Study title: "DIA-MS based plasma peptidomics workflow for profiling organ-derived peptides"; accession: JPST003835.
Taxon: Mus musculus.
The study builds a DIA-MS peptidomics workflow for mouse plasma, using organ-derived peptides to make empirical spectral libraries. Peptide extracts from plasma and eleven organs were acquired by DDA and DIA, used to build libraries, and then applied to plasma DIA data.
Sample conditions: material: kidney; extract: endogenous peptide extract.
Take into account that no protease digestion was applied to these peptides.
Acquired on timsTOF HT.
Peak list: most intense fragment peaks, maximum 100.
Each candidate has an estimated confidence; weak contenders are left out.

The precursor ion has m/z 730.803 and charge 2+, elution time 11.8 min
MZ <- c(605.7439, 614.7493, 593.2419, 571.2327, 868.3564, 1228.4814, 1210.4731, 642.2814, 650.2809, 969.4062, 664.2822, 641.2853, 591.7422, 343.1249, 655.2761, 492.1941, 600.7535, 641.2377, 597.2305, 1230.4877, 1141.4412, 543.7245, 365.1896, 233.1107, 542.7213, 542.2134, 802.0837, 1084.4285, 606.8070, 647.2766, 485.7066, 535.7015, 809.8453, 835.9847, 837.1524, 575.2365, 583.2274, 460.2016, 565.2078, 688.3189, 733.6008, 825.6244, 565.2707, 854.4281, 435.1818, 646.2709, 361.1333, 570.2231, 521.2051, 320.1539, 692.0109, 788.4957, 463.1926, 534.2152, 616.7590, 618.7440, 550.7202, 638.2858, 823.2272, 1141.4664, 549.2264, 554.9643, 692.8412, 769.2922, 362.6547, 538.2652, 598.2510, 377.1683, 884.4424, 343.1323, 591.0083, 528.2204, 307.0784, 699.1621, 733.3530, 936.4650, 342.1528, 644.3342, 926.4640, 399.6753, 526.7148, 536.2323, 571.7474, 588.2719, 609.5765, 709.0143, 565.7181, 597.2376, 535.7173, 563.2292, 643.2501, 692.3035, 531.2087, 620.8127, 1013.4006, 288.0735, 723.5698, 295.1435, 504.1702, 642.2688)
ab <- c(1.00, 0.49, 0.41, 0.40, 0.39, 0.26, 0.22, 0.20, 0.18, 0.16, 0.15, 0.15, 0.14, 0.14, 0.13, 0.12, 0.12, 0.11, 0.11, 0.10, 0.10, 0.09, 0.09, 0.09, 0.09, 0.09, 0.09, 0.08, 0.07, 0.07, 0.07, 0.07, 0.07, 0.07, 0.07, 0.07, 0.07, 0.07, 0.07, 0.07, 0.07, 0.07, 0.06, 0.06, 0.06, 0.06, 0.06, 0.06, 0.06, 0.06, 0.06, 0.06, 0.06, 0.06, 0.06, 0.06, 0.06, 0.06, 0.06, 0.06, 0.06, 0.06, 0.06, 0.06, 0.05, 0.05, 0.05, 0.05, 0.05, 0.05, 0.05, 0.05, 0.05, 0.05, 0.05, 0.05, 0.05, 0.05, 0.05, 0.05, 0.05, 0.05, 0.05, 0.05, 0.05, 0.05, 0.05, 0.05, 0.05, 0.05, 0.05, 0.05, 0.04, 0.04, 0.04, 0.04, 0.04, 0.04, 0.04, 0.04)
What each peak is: y2 at 233.1107; internal TDGS at 361.1333; y4 at 377.1683; y5 at 492.1941; b5 at 504.1702; b10-NH3 2+ at 534.2152; y10-NH3 2+ at 536.2323; b10 2+ at 542.7213; b11 2+ at 571.2327; y6-H2O at 575.2365; y6 at 593.2419; b12-H2O 2+ at 605.7439; b12 2+ at 614.7493; b6 at 641.2377; b13-H2O 2+ at 655.2761; b13 2+ at 664.2822; y7 at 692.3035; b7 at 769.2922; b8 at 868.3564; b9 at 969.4062; b10 at 1084.4285; b11 at 1141.4664; b12-H2O at 1210.4731; b12 at 1228.4814
Sequences that fit:
  AGEDMHQVTDGSVD (high, 99%)
Chemical formula: C57H89N17O26S; Monoisotopic mass: 1459.5885 Da; Matched intensity: 47%; Measured neutral mass: 1459.591 Da; Order not fixed by the main ion series: A1-M5